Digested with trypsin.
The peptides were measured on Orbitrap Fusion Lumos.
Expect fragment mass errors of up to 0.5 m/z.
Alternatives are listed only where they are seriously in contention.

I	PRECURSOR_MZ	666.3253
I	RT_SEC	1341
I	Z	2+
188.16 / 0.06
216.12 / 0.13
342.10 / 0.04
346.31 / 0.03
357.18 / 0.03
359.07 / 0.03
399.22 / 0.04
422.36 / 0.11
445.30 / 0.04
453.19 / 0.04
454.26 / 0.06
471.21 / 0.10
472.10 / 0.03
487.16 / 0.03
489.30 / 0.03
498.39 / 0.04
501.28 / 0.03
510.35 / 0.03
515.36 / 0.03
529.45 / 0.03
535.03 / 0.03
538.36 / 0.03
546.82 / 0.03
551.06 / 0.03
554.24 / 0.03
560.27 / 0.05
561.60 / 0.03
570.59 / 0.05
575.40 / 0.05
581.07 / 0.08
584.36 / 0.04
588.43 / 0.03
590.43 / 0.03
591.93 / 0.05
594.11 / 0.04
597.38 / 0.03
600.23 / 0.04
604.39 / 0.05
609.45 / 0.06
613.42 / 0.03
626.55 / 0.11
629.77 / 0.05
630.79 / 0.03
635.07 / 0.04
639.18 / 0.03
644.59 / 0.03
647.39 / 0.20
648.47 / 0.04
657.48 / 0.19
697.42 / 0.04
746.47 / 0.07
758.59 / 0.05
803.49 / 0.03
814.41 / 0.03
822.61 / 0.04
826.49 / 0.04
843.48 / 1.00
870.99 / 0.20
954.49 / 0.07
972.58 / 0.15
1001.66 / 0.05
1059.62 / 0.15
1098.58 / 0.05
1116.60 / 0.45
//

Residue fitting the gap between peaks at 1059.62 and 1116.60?
Gap: 56.98 | Match: glycine (G) | Residue mass: 57.02

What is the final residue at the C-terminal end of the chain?
Lysine [K].

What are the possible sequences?
NTGSEPVSDVQAK, 99%

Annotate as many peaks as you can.
188.16,a2
216.12,b2
342.10,b4-H2O
346.31,y3
422.36,y8++
445.30,y4
471.21,b5-H2O
472.10,b5-H2O isotope
489.30,b5
560.27,y5
647.39,y6
648.47,y6 isotope
657.48,parent-H2O++
746.47,y7
826.49,y8-NH3
843.48,y8
954.49,y9-H2O
972.58,y9
1059.62,y10
1098.58,y11-H2O
1116.60,y11

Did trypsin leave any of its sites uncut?
Missed cleavages: none.